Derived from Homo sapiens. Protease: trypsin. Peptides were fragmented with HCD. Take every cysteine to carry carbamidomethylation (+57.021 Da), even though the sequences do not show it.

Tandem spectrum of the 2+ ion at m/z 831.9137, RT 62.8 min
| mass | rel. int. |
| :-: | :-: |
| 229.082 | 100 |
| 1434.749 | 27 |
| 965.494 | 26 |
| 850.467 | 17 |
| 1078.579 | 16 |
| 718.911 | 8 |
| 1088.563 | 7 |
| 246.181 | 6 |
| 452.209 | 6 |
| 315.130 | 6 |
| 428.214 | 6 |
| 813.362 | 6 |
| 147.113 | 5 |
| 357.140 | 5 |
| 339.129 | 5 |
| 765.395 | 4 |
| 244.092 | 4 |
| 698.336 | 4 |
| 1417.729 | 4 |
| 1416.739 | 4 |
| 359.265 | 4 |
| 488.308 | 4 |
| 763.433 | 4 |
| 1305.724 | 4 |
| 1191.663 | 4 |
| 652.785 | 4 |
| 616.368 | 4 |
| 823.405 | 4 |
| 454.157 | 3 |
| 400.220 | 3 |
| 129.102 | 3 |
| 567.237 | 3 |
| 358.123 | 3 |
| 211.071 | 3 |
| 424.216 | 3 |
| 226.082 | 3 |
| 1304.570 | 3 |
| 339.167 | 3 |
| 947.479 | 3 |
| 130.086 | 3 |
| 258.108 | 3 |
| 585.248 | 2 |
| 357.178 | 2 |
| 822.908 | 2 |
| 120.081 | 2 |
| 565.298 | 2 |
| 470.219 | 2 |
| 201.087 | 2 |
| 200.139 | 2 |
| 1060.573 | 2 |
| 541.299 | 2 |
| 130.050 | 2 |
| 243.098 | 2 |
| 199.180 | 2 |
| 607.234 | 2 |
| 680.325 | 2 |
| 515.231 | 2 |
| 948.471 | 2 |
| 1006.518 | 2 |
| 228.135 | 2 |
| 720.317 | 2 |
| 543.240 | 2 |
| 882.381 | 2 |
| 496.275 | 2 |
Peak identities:
y1 +K 147.113
y2 +V 246.181
y3 +I 359.265
y4 +E 488.308
y5 +Q 616.368
y6 +F 763.433
y7 +S 850.467
y8 +D 965.494
y9 +I 1078.579
y10 +L 1191.663
y12 +EN 1434.749
b2 +(ac)-DA 229.082
b3 +E 358.123
b5 +NL 585.248
b6 +I 698.336
b7 +D 813.362
b11 1304.570
y1-H2O 129.102
y1-NH3 130.086
y8-H2O 947.479
y8-NH3 948.471
y9-H2O 1060.573
y12-H2O 1416.739
y12-NH3 1417.729
b2-H2O 211.071
b4-H2O 454.157
b5-H2O 567.237
b6-H2O 680.325
b8-H2O 882.381
a1 130.050
a2 201.087
p-H2O(2+) 822.908
p-NH3(2+) 823.405
int(NL-CO) 200.139
int(EN-H2O) 226.082
int(NL) 228.135
int(EN) 244.092
int(QE) 258.108
int(AEN) 315.130
int(ENL-H2O) 339.167
int(ENL) 357.178
int(AENL) 428.214
F immonium 120.081
Top candidate: (ac)-DAENLIDSFQEIVK
Estimated confidence: confident
Lower-ranked matches: none
PTMs: acetylation on the N-terminus
Calculated monoisotopic mass: 1661.8148 Da
Share of listed intensity explained: 82%
Backbone bonds with an ion: 12 of 13
Organism: Homo sapiens
Order not shown by the fragments: D1-A2